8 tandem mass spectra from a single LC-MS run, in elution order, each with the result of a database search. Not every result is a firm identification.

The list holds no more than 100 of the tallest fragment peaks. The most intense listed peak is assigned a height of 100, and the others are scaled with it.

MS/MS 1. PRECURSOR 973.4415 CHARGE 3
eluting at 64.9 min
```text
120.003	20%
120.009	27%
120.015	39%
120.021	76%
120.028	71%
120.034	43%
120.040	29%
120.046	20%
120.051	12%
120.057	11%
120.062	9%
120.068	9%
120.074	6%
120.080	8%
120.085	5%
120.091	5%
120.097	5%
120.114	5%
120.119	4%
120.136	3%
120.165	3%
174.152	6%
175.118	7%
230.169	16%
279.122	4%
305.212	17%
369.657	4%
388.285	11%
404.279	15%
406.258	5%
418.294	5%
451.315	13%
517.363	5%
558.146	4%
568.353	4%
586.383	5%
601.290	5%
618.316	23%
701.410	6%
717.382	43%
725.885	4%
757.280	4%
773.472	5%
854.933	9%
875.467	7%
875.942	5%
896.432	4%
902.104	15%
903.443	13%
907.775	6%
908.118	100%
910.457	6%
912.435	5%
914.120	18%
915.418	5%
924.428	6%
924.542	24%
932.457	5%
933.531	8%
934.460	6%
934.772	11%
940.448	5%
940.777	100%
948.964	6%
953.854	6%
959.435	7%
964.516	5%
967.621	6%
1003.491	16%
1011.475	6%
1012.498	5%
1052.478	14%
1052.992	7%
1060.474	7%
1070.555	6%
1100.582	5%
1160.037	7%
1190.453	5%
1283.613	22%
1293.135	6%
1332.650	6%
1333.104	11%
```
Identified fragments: y1 +R = 175.12, y6 = 618.32, y7 +V = 717.38, y9 +AD = 903.44, y11²⁺ +K(tmtpro)D = 725.89, y13²⁺ +EE = 854.93, y14²⁺ +D = 912.44, y16²⁺ +S(ph)E = 1060.47, b1 +(tmtpro)-V = 404.28, b2 +L = 517.36, y6-NH3 = 601.29, y16-H3PO4²⁺ = 1011.48, b3-H3PO4 = 586.38, b4-H3PO4 = 701.41, b11-H3PO4²⁺ = 959.44, b13-H3PO4²⁺ = 1052.48, parent-H3PO4³⁺ = 940.78, cleaved tag = 305.21
Proposed peptides:
1. (tmtpro)-VLS(ph)DS(ph)EDEEK(tmtpro)DADVPGTSTR (high, 99%)
Error: -3.5 ppm
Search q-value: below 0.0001
Precursor neutral mass: 2917.303 Da

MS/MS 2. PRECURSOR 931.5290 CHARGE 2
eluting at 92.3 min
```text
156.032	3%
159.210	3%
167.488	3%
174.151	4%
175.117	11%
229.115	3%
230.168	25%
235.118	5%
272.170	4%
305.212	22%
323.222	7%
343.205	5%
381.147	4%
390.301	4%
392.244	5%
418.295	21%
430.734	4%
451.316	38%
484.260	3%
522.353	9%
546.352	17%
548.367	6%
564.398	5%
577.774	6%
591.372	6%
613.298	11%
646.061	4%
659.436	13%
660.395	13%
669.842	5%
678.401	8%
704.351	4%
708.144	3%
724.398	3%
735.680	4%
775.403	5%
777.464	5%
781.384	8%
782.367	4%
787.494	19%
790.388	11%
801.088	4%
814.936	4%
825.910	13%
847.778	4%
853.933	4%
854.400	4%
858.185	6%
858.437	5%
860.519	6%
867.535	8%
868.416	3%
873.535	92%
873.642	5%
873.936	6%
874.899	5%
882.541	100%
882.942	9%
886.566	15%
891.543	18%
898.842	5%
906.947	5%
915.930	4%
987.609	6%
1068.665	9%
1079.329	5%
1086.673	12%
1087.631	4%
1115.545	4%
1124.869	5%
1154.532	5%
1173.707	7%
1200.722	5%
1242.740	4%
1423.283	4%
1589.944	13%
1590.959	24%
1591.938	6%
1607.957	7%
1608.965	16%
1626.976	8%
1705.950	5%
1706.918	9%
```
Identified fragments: y1 +K(tmtpro) = 451.32, y2 +A = 522.35, b1 +(tmtpro)-L = 418.30, b2 +Q = 546.35, b3 +L = 659.44, b4 +Q = 787.49, b5 +V = 886.57, b6 +T = 987.61, b7 +V = 1086.67, b8 +S = 1173.71, y3-H3PO4 = 591.37, y4-H3PO4 = 678.40, b7-H2O = 1068.67, a1 = 390.30, parent-H3PO4²⁺ = 882.54, cleaved tag = 305.21
Proposed peptides:
1. (tmtpro)-LQLQVTVSS(ph)AK(tmtpro) (high, 98%)
Error: -7.3 ppm
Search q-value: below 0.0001
Precursor neutral mass: 1861.043 Da

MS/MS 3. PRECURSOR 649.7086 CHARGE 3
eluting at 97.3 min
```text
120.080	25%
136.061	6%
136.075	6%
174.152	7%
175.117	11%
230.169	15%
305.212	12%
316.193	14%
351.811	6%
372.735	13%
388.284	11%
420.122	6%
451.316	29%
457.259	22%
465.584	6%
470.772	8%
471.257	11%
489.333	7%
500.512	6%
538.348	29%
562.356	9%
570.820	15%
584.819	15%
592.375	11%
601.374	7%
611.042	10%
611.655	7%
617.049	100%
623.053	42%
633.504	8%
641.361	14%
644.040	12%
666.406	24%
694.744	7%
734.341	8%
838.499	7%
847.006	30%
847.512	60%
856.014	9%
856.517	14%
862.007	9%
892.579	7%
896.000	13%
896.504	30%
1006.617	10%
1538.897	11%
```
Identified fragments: y1 +K(tmtpro) = 451.32, y2 +S = 538.35, y3 +Q = 666.41, y5 +LL = 892.58, y7 +GG = 1006.62, b2 +(tmtpro)-TR = 562.36, b5²⁺ +S(ph)LV = 471.26, b8²⁺ +GGL = 584.82, b9²⁺ +L = 641.36, y9-NH3²⁺ = 601.37, b3-H3PO4²⁺ = 316.19, b4-H3PO4²⁺ = 372.74, b9-H3PO4²⁺ = 592.38, parent-H3PO4³⁺ = 617.05, parent-NH3³⁺ = 644.04, cleaved tag = 305.21
Proposed peptides:
1. (tmtpro)-TRS(ph)LVGGLLQSK(tmtpro) (fairly high, 95%)
Error: -8.8 ppm
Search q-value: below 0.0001
Precursor neutral mass: 1946.104 Da

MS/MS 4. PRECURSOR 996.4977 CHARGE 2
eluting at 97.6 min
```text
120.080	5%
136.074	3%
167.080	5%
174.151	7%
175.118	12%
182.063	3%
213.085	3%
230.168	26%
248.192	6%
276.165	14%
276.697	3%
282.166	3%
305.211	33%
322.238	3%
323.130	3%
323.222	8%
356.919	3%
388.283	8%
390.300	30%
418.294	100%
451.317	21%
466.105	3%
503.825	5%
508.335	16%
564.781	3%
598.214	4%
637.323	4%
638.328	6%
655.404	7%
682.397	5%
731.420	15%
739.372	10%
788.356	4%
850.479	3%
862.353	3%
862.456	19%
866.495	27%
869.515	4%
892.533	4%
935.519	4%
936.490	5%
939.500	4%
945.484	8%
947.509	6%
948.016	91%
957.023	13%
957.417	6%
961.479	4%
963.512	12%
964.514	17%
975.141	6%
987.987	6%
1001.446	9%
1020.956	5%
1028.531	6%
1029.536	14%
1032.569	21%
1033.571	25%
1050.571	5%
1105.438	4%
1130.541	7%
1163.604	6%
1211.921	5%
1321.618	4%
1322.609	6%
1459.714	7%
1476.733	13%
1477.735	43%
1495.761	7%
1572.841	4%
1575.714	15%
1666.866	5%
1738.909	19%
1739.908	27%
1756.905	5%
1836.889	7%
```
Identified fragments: y1 +K(tmtpro) = 451.32, y2 +G = 508.34, y3 +F = 655.40, y5 +PN = 866.50, y7 +PS(ph) = 1130.54, b1 +(tmtpro)-I = 418.29, b4 +PSE = 731.42, b5 +M = 862.46, y6-H3PO4 = 935.52, y7-H3PO4 = 1032.57, y8-H3PO4 = 1163.60, y11-H3PO4 = 1476.73, b7-H3PO4 = 1028.53, a1 = 390.30, parent-H3PO4²⁺ = 947.51, parent-NH3²⁺ = 987.99, immonium F = 120.08, cleaved tag = 305.21, y7-H3PO4 isotope = 1033.57
Proposed peptides:
1. (tmtpro)-IPSEMPS(ph)PNFGK(tmtpro) (high, 99%)
Error: -13.8 ppm
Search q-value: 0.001
Precursor neutral mass: 1990.981 Da

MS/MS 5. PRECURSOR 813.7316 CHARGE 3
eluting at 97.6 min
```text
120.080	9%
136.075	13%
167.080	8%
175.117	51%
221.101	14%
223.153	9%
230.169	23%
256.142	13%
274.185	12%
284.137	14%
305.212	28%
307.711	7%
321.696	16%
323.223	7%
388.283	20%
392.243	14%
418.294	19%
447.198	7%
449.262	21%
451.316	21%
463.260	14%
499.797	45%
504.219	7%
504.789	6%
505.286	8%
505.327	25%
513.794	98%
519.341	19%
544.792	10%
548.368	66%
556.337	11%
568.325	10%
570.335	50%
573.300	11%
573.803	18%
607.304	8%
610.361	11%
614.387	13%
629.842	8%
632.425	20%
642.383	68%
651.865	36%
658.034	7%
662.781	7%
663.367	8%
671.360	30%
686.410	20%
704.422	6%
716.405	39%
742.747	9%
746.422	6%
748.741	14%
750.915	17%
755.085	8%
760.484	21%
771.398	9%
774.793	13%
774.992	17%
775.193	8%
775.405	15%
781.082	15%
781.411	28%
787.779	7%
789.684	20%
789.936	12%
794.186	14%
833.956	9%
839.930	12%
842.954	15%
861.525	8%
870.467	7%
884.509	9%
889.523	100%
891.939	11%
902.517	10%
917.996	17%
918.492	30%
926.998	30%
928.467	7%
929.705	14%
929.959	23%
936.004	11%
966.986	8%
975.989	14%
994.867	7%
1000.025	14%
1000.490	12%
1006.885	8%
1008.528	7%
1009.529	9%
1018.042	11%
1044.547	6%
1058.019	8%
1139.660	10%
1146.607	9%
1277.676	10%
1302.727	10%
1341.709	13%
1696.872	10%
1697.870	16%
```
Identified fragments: y1 +K(tmtpro) = 451.32, y2 +P = 548.37, y6 = 1000.49, b1 +(tmtpro)-S = 392.24, b2 +L = 505.33, b3 +H = 642.38, b3²⁺ = 321.70, b5²⁺ +PW = 463.26, b6²⁺ +Y = 544.79, b7²⁺ +G = 573.30, b8²⁺ +I = 629.84, y4-H3PO4 = 704.42, y6-H3PO4 = 902.52, b9-H3PO4 = 1341.71, b9-H3PO4²⁺ = 671.36, a3 = 614.39, int(PWY) = 447.20, int(PWYG) = 504.22, immonium Y = 136.08, cleaved tag = 305.21
Proposed peptides:
1. (tmtpro)-SLHPWYGIT(ph)PTSS(ph)PK(tmtpro) (medium, 70%)
2. (tmtpro)-SLHPWYGIT(ph)PTS(ph)SPK(tmtpro) (very low, 25%)
Precursor neutral mass: 2438.173 Da

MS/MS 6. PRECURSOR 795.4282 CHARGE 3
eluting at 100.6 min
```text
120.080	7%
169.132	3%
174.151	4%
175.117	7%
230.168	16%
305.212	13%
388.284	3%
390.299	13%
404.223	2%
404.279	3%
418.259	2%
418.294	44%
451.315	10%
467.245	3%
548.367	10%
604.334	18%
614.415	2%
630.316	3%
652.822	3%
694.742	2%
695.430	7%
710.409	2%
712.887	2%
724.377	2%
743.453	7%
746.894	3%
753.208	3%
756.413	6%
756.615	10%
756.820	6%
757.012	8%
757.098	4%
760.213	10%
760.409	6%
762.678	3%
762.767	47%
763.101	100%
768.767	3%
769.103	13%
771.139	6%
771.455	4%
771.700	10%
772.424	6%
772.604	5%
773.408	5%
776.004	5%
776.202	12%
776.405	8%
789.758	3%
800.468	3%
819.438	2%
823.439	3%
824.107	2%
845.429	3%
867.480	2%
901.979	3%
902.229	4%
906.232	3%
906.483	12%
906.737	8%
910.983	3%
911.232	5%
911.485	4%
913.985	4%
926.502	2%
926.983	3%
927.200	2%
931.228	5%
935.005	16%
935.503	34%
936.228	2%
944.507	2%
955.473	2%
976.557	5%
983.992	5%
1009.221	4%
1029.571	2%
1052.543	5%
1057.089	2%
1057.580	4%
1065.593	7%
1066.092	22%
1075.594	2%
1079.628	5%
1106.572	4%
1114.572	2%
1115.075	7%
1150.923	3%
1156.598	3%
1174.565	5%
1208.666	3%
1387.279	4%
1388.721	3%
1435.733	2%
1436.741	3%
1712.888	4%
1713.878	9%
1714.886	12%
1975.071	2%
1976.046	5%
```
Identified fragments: y1 +K(tmtpro) = 451.32, y2 +P = 548.37, y3 +F = 695.43, y5 +GD = 867.48, y8²⁺ +PSR = 604.33, y15²⁺ = 983.99, b1 +(tmtpro)-I = 418.29, b3 +PV = 614.42, b4 +E = 743.45, b5 +G = 800.47, b13²⁺ = 845.43, y12-H3PO4²⁺ = 772.42, y15-H3PO4²⁺ = 935.01, b8-H3PO4 = 1079.63, b11-H3PO4²⁺ = 710.41, a1 = 390.30, parent-H3PO4³⁺ = 762.77, parent-NH3³⁺ = 789.76, immonium F = 120.08, cleaved tag = 305.21, parent-H3PO4³⁺ isotope = 763.10, y15-H3PO4²⁺ isotope = 935.50
Proposed peptides:
1. (tmtpro)-IPVEGPLS(ph)PSRGDFPK(tmtpro) (high, 99%)
Error: -7.1 ppm
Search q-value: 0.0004
Precursor neutral mass: 2383.263 Da

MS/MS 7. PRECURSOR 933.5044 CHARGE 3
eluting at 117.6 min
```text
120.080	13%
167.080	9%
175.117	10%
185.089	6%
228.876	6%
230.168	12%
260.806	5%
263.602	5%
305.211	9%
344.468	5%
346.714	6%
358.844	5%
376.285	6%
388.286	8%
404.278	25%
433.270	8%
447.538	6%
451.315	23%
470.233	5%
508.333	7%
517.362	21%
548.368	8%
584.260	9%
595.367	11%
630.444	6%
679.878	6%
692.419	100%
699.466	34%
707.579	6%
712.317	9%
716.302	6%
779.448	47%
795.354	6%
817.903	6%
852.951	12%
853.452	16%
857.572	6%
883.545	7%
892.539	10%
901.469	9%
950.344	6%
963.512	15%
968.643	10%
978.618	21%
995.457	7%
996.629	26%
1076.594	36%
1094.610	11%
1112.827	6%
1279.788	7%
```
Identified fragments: y1 +K(tmtpro) = 451.32, y3 +GS = 595.37, y4 +P = 692.42, y4²⁺ = 346.71, y5 +S = 779.45, y6 +L = 892.54, y14²⁺ = 852.95, b1 +(tmtpro)-V = 404.28, b2 +L = 517.36, b3 +L = 630.44, b7 = 1094.61, b4-H3PO4 = 699.47, b6-H3PO4 = 883.55, b6-H2O = 963.51, b7-H3PO4 = 996.63, b7-H2O = 1076.59, b10-H3PO4 = 1279.79, a1 = 376.29, int(PS-H2O) = 167.08, int(PS) = 185.09, int(PSVGQD) = 584.26, cleaved tag = 305.21, y14²⁺ isotope = 853.45
Proposed peptides:
1. (tmtpro)-VLLS(ph)PSIPSVGQDQTLSPGSK(tmtpro) (high, 99%)
Error: -7.5 ppm
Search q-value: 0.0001
Precursor neutral mass: 2797.491 Da

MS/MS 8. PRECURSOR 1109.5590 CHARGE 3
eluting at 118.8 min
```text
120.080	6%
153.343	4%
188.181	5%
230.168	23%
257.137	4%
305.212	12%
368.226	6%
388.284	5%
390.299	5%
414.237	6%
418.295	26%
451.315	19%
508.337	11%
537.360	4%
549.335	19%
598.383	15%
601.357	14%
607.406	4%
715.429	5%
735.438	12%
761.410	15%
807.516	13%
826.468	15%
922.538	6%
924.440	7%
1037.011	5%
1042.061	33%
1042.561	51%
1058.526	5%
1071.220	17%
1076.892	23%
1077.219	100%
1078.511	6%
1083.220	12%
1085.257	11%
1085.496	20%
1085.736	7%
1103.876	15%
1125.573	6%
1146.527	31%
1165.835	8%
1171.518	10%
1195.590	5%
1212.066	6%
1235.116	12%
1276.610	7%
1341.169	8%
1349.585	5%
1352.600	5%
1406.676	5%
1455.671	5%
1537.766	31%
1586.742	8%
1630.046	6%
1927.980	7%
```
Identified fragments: y1 +K(tmtpro) = 451.32, y2 +G = 508.34, y3 +V = 607.41, y5 +SL = 807.52, y6 +D = 922.54, y17²⁺ = 1042.06, y18²⁺ +S(ph) = 1125.57, b1 +(tmtpro)-I = 418.30, b2 +M = 549.34, b4 +PD = 761.41, b8-H3PO4 = 1146.53, a1 = 390.30, parent-H3PO4³⁺ = 1076.89, parent-NH3³⁺ = 1103.88, cleaved tag = 305.21, y17²⁺ isotope = 1042.56
Proposed peptides:
1. (tmtpro)-IMPDSNDS(ph)PPAEREPGEVVDSLVGK(tmtpro) (fairly high, 85%)
2. (tmtpro)-IMPDS(ph)NDSPPAEREPGEVVDSLVGK(tmtpro) (very low, 5%)
Error: +4.6 ppm
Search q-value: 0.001
Precursor neutral mass: 3325.655 Da

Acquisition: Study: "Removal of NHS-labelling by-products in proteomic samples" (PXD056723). Species listed for the study: Homo sapiens and Bos taurus. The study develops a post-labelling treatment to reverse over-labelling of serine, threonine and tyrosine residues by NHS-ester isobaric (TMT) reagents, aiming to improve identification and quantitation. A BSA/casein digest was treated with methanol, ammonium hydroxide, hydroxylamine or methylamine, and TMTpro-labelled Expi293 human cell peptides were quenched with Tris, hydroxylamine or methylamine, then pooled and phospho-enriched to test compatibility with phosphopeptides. Digested with trypsin. Mass spectrometer: Orbitrap Ascend. Fragmentation method: HCD.